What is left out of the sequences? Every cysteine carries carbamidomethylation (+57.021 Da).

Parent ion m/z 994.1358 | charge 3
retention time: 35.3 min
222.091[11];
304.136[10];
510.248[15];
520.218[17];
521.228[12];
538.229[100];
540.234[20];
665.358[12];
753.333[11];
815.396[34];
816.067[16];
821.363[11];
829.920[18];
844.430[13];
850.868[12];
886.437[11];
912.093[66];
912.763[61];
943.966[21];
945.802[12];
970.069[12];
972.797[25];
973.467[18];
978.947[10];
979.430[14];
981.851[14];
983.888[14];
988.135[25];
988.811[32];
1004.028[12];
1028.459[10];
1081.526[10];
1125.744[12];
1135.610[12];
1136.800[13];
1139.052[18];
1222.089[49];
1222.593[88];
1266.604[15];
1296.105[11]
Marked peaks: {"b5-H2O": 520.22, "b5": 538.23, "precursor-CH4SO+++": 972.80, "precursor-H2O+++": 988.14, "b20++": 1028.46, "y10": 1135.61, "y23++": 1222.09, "y23++ iso1": 1222.59}
Candidate peptides:
- FVM[Oxidation]GSPANFEGGNPETGHPINTLGMVYK	0.60

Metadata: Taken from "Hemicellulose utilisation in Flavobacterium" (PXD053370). The material is from Flavobacterium sp. F52. Sample conditions: strain: DSM2064 (UW101); material: whole cells; medium: minimal A medium with xyloglucan. The digest was prepared with trypsin. The instrument was Orbitrap Fusion.